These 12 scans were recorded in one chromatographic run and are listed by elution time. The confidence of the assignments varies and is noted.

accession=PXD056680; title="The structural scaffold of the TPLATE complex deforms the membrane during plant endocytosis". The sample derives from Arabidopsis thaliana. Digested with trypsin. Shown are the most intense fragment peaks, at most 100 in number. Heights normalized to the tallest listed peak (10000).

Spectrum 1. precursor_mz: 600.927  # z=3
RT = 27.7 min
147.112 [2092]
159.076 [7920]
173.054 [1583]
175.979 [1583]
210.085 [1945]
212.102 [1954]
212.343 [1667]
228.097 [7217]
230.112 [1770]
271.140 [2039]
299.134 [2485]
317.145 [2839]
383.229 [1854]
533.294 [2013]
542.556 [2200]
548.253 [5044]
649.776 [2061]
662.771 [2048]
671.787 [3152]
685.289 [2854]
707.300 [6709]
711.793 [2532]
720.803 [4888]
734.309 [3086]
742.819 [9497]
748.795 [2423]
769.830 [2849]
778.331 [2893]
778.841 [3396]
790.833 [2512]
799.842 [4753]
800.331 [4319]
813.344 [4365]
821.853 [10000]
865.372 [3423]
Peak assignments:
147.112 y1
671.787 y13^2
707.300 y14^2
742.819 y15^2
778.331 y16^2
821.853 y17^2
865.372 y18^2
159.076 b2
317.145 b4
662.771 y13-18^2
734.309 y15-17^2
769.830 y16-17^2
813.344 y17-17^2
228.097 b3-18
299.134 b4-18
Peptide candidates:
* ASSAAAAANATVVDSNAEK with an iron(III) ion in place of three protons (+52.911 Da) (unlocalised) (40%)

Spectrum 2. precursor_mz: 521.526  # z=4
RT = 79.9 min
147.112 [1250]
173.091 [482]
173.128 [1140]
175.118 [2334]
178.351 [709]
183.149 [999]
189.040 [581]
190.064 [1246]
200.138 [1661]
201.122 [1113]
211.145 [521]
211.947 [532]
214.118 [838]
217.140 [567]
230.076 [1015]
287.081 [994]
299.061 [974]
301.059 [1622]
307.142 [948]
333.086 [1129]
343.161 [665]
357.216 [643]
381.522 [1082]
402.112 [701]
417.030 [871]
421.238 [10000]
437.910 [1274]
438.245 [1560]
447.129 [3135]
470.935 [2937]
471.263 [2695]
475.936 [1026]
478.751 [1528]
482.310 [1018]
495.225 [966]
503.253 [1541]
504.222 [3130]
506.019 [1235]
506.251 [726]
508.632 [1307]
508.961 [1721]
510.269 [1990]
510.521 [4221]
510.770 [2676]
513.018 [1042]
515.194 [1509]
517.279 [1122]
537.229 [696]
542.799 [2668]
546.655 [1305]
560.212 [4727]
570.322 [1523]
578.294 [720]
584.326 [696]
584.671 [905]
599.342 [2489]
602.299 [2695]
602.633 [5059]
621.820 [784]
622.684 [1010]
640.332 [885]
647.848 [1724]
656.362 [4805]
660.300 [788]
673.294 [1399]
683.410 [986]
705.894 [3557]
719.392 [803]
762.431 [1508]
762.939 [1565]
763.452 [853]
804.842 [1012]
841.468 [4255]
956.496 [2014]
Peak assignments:
147.112 y1
307.142 y2
517.279 y4
841.468 y7
421.238 y7^2
956.496 y8
478.751 y8^2
542.799 y9^2
599.342 y10^2
656.362 y11^2
437.910 y11^3
705.894 y12^2
470.935 y12^3
762.431 y13^2
508.632 y13^3
622.684 y16^3
333.086 b2
447.129 b3
560.212 b4
673.294 b5
647.848 y11-17^2
190.064 a1
183.149 int. PI-28
211.145 int. PI
214.118 int. VN
230.076 int. DN
343.161 int. DNL
438.245 y11^3 M+1
762.939 y13^2 M+1
Peptide candidates:
* (+57.02)-C(+57.02)DNLLVNLKDPARPIC(+57.02)K (75%)
* C(+57.02)D(+57.02)NLLVNLKDPARPIC(+57.02)K (10%)

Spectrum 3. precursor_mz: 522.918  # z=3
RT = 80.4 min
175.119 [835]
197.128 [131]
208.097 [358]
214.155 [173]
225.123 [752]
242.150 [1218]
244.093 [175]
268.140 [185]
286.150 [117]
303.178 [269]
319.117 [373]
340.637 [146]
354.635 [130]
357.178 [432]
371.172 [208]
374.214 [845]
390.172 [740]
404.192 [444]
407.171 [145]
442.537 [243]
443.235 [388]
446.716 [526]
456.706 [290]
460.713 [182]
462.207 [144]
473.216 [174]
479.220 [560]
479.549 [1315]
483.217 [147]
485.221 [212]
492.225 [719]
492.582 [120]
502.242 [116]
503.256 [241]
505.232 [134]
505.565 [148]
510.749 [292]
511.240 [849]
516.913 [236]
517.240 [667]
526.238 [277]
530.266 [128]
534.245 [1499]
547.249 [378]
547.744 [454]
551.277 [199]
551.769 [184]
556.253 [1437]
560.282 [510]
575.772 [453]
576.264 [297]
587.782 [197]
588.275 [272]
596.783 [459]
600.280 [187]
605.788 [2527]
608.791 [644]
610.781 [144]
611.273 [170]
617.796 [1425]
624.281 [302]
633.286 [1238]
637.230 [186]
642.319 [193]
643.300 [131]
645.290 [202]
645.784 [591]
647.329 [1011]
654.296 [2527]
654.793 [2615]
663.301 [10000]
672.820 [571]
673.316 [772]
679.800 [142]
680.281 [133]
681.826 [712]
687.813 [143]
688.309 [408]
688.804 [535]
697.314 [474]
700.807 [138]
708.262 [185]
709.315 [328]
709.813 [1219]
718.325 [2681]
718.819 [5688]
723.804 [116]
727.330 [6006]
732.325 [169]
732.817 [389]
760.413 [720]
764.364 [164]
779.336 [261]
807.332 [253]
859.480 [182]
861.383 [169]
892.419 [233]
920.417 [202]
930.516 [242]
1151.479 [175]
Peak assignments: none made
Peptide candidates: unknown

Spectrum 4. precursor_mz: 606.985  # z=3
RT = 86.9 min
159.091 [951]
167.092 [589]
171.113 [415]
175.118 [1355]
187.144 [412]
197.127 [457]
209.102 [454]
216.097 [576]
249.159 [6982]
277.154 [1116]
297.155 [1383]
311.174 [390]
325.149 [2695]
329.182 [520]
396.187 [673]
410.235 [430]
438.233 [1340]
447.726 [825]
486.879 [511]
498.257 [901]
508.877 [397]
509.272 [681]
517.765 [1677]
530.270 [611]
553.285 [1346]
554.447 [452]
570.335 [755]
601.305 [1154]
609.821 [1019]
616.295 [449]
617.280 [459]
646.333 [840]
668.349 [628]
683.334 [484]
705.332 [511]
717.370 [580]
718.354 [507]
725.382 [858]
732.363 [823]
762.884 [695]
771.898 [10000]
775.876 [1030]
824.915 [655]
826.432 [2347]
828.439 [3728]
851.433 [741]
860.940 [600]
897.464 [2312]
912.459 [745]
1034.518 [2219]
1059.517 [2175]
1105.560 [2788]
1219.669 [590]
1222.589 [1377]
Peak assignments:
175.118 y1
498.257 y3
725.382 y6
826.432 y7
897.464 y8
1034.518 y9
517.765 y9^2
1105.560 y10
553.285 y10^2
609.821 y11^2
771.898 y15^2
828.439 y16^2
277.154 b2
762.884 y15-18^2
249.159 a2
171.113 int. LG
209.102 int. AH
325.149 int. GD(-18.01)VA
329.182 int. TGAV
159.091 Imm-W
Peptide candidates:
* YLGD(-18.01)VAIAHATGAVWHR (85%)

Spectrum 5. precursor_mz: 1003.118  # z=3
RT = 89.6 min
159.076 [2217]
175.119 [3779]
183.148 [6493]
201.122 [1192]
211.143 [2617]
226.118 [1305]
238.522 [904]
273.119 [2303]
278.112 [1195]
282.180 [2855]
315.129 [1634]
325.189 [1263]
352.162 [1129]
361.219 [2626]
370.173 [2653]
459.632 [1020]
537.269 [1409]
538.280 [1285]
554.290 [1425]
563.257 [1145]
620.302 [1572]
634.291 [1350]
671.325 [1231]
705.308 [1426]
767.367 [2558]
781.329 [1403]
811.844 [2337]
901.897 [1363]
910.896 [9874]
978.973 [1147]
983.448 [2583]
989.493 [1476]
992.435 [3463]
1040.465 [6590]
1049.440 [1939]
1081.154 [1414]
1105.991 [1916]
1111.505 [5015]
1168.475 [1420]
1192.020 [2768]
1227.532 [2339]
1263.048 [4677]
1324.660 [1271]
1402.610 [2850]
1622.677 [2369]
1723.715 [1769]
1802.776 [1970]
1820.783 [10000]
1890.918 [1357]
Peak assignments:
175.119 y1
361.219 y3
620.302 y6
767.367 y7
983.448 y9
1040.465 y10
1111.505 y11
1402.610 y14
1622.677 y16
811.844 y16^2
1723.715 y17
1820.783 y18
910.896 y18^2
992.435 y19^2
1049.440 y20^2
1105.991 y21^2
1192.020 y23^2
1227.532 y24^2
1263.048 y25^2
159.076 b2
273.119 b3
370.173 b4
554.290 b6
1802.776 y18-18
901.897 y18-18^2
352.162 b4-18
537.269 b6-17
183.148 int. PI-28
211.143 int. PI
278.112 int. NY
282.180 int. PIA
315.129 int. AAGD
325.189 int. NPI
Peptide candidates:
* SANPIAAGDINYPTGYN(-17.03)GHAGSEFGSDVSR (70%)

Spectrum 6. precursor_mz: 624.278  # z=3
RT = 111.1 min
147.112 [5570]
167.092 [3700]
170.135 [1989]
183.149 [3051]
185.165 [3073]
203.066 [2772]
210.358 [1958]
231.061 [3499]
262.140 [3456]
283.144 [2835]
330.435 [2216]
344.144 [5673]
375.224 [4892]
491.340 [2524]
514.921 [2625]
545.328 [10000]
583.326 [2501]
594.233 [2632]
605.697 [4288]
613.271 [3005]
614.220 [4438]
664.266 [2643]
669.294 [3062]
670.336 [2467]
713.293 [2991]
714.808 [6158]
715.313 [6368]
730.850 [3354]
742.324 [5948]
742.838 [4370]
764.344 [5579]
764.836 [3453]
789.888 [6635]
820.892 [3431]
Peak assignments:
147.112 y1
262.140 y2
375.224 y3
545.328 y5
714.808 y12^2
764.344 y13^2
231.061 b2
344.144 b3
203.066 a2
715.313 y12^2 M+1
Peptide candidates:
* DDLVTLC(+57.02)ENNVGLLDK with an iron(III) ion in place of three protons (+52.911 Da); the site is not settled (40%)

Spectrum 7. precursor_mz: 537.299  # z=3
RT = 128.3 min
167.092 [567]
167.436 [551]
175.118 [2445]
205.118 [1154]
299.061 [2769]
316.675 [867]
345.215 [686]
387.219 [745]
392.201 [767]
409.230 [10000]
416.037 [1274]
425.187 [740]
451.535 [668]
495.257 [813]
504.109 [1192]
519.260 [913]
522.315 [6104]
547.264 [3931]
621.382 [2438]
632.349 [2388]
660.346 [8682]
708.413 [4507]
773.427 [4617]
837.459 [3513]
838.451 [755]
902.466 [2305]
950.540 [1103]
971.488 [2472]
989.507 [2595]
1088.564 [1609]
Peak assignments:
175.118 y1
409.230 y3
205.118 y3^2
522.315 y4
621.382 y5
708.413 y6
837.459 y7
950.540 y8
547.264 b4
660.346 b5
773.427 b6
387.219 b6^2
902.466 b7
989.507 b8
495.257 b8^2
1088.564 b9
392.201 y3-17
971.488 b8-18
632.349 a5
Peptide candidates:
* (+57.02)-DRFAILESVLPHR (65%)

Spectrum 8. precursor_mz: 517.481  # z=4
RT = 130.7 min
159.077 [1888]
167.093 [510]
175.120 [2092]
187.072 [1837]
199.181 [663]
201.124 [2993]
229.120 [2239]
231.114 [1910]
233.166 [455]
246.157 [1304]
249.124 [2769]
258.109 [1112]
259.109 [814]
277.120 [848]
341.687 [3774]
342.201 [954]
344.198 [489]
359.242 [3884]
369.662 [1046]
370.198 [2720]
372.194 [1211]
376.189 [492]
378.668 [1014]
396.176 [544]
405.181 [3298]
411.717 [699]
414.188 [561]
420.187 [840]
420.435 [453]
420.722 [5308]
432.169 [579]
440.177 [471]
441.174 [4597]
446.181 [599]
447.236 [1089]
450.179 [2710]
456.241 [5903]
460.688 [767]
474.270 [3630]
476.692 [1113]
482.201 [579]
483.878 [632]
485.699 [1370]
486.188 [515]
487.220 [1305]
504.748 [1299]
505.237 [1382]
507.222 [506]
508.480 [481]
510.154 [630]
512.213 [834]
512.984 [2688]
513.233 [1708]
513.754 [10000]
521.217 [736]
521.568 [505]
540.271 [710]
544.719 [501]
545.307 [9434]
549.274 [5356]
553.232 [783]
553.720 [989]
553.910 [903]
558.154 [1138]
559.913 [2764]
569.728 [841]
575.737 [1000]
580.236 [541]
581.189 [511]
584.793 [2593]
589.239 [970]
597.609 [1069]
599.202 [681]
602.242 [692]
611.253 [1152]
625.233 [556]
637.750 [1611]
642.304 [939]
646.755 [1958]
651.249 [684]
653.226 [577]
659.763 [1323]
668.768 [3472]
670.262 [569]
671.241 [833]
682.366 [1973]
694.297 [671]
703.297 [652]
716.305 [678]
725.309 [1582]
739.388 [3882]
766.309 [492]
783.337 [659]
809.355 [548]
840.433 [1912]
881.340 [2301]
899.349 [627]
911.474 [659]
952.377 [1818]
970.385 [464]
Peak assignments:
175.120 y1
246.157 y2
359.242 y3
474.270 y4
545.307 y5
682.366 y6
341.687 y6^2
739.388 y7
370.198 y7^2
840.433 y8
420.722 y8^2
911.474 y9
456.241 y9^2
513.754 y10^2
549.274 y11^2
584.793 y12^2
668.768 y13^2
446.181 y13^3
725.309 y14^2
521.568 y15^3
559.913 y16^3
420.187 y16^4
597.609 y17^3
277.120 b2
505.237 b4
899.349 b7
970.385 b8
411.717 y8-18^2
447.236 y9-18^2
504.748 y10-18^2
540.271 y11-18^2
659.763 y13-18^2
716.305 y14-18^2
259.109 b2-18
372.194 b3-18
487.220 b4-18
952.377 b8-18
249.124 a2
512.984 p-18^4
159.077 int. TG
187.072 int. AD
201.124 int. LD-28
229.120 int. LD
258.109 int. AAD
376.189 int. FLD
420.435 y16^4 M+1
513.233 p-18^4 M+1
Peptide candidates:
* EFLDLIDAADATGHADIAR + an iron(III) ion in place of three protons (+52.911 Da) (site open) (90%)

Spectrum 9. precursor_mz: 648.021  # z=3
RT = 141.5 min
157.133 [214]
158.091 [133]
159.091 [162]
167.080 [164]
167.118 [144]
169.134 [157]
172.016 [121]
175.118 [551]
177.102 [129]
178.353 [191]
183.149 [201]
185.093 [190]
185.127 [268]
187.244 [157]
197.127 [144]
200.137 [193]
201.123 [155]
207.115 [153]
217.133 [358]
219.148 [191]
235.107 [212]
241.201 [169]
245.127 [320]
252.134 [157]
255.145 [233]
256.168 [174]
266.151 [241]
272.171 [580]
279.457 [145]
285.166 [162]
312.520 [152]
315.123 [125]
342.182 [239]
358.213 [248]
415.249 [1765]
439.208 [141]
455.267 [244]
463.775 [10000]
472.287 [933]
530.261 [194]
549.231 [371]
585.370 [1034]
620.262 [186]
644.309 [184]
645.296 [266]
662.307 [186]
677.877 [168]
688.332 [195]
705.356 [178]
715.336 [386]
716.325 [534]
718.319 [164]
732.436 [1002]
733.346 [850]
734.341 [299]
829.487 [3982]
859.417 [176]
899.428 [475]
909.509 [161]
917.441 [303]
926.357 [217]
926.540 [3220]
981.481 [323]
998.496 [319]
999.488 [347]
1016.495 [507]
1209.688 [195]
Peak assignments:
175.118 y1
272.171 y2
472.287 y4
585.370 y5
732.436 y6
829.487 y7
415.249 y7^2
926.540 y8
463.775 y8^2
1209.688 y11
185.127 b2
662.307 b6
733.346 b7
917.441 b9
1016.495 b10
158.091 y1-17
255.145 y2-17
358.213 y6-17^2
909.509 y8-17
167.118 b2-18
530.261 b5-17
644.309 b6-18
715.336 b7-18
716.325 b7-17
899.428 b9-18
998.496 b10-18
157.133 a2
705.356 a7
167.080 int. PS-18
169.134 int. VP-28
185.093 int. PS
197.127 int. VP
201.123 int. LS
217.133 int. PF-28
235.107 int. SF
245.127 int. PF
342.182 int. PPF
Peptide candidates:
* LASFQN(+0.98)APSVPPFLSLPR (50%)
* LASFQ(+0.98)NAPSVPPFLSLPR (50%)

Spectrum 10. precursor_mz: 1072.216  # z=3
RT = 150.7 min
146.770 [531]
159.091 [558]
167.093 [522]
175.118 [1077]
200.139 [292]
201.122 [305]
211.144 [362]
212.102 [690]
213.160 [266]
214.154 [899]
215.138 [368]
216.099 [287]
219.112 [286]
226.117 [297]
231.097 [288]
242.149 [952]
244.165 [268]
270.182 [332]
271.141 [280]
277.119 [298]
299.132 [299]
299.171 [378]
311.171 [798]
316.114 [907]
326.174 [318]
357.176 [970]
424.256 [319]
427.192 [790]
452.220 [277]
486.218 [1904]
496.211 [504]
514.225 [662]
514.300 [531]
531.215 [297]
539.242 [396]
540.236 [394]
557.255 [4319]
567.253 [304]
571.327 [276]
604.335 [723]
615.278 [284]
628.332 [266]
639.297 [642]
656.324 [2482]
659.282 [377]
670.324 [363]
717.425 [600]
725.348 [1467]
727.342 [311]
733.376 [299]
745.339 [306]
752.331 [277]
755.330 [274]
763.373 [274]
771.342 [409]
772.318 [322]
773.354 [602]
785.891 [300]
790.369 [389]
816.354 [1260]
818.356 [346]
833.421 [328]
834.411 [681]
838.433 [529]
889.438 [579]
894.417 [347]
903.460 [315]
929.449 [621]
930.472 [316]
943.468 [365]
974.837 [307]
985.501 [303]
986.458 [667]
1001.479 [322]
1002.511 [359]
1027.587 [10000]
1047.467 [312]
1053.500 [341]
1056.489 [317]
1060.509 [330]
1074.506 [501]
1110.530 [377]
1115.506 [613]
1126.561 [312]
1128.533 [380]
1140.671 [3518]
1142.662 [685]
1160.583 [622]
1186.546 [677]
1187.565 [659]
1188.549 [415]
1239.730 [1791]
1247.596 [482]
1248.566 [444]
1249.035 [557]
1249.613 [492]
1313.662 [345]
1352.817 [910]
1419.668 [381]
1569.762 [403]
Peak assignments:
175.118 y1
604.335 y6
717.425 y7
1027.587 y10
514.300 y10^2
1140.671 y11
1239.730 y12
1352.817 y13
242.149 b2
357.176 b3
486.218 b4
557.255 b5
656.324 b6
816.354 b7
929.449 b8
986.458 b9
1115.506 b10
1186.546 b11
539.242 b5-18
214.154 a2
628.332 a6
201.122 int. LS
211.144 int. IP
212.102 int. PN
213.160 int. LV
216.099 int. QS
299.132 int. PSN
311.171 int. PNV
316.114 int. ADE
424.256 int. VIPN
427.192 int. PSNQ
514.225 int. PSNQS
Peptide candidates:
* (+57.02)-LADEAVC(+57.02)IGEAPSNQSYLVIPNVLSAAISR (75%)

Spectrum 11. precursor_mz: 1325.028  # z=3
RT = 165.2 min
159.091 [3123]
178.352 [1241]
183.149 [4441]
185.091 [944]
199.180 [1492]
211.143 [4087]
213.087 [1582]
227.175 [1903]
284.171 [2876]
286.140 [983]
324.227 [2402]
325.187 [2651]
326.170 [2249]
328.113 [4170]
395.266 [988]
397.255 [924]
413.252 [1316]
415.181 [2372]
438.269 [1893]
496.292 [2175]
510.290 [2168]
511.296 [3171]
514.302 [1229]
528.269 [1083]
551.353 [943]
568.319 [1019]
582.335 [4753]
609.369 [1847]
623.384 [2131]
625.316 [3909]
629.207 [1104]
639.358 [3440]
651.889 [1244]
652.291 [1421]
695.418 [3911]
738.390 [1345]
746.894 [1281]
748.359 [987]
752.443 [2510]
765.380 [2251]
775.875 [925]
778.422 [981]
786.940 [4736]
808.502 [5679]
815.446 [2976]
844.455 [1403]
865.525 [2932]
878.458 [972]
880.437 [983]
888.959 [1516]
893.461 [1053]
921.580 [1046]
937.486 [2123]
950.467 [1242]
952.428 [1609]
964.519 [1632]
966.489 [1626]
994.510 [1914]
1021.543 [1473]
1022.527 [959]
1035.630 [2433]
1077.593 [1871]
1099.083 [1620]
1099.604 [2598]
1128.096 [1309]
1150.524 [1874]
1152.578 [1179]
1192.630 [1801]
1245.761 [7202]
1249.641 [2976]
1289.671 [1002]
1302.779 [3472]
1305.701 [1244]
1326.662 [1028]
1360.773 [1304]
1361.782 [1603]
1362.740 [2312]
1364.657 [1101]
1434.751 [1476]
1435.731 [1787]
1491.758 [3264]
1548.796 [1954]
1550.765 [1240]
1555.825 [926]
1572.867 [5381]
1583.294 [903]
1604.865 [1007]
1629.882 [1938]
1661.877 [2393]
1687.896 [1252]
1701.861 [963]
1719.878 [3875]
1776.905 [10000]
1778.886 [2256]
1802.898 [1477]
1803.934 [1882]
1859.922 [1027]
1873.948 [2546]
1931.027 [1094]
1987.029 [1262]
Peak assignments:
284.171 y2
397.255 y3
511.296 y4
582.335 y5
695.418 y6
808.502 y7
921.580 y8
1035.630 y9
1245.761 y11
623.384 y11^2
1360.773 y12
1572.867 y14
786.940 y14^2
1687.896 y15
844.455 y15^2
1802.898 y16
1099.083 y20^2
227.175 b2
413.252 b3
514.302 b4
964.519 b8
1077.593 b9
1192.630 b10
1305.701 b11
1491.758 b12
1548.796 b13
1661.877 b14
1776.905 b15
888.959 b15^2
1873.948 b16
937.486 b16^2
1987.029 b17
1249.641 b22^2
1364.657 b24^2
1583.294 b28^2
1555.825 y14-17
778.422 y14-17^2
893.461 y16-17^2
496.292 b4-18
609.369 b5-18
199.180 a2
183.149 int. PL-28
185.091 int. DP-28
211.143 int. PL
213.087 int. DP
286.140 int. GLD
324.227 int. PLL
325.187 int. PLN
326.170 int. LDP
328.113 int. DDP
395.266 int. PLLA
415.181 int. DLE(+57.02)
438.269 int. PLNI
510.290 int. PLLAD
551.353 int. PLNII
625.316 int. PLLADD
652.291 int. PDDPLN
159.091 Imm-W
1361.782 y12 M+1
Peptide candidates:
* LIWTIAEHIDLE(+57.02)GLDPLLADDPDDPLNIIIANIHK (35%)
* LIWTIAEHIDLEGLD(+57.02)PLLADDPDDPLNIIIANIHK (20%)
* LIWTIAEHID(+57.02)LEGLDPLLADDPDDPLNIIIANIHK (10%)
* LIWTIAEH(+57.02)IDLEGLDPLLADDPDDPLNIIIANIHK (5%)

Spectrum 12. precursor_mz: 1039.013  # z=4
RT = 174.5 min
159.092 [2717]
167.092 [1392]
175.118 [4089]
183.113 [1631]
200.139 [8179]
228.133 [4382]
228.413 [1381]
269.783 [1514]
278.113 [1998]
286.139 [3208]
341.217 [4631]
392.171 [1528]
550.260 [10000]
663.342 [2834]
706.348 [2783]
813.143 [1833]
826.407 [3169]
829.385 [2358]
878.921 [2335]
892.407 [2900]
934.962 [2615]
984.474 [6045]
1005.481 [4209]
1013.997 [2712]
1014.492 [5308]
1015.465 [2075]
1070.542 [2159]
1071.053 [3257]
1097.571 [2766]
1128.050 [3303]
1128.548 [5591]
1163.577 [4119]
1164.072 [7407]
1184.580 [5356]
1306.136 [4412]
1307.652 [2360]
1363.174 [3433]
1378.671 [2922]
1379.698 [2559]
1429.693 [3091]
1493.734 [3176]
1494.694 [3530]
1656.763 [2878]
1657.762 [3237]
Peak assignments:
175.118 y1
550.260 y4
663.342 y5
826.407 y6
984.474 y8
1097.571 y9
1184.580 y10
1378.671 y11
1656.763 y13
934.962 y15^2
1013.997 y17^2
1070.542 y18^2
1128.050 y19^2
1163.577 y20^2
1306.136 y23^2
228.133 b2
706.348 b6
892.407 b8
1005.481 b9
1657.762 b14
200.139 a2
278.113 int. YN
286.139 int. IDG
1014.492 y17^2 M+1
1128.548 y19^2 M+1
1164.072 y20^2 M+1
Peptide candidates:
* NISYDIADLYNFIDGLADLSALVYDH(+57.02)SISAYLPYDR (90%)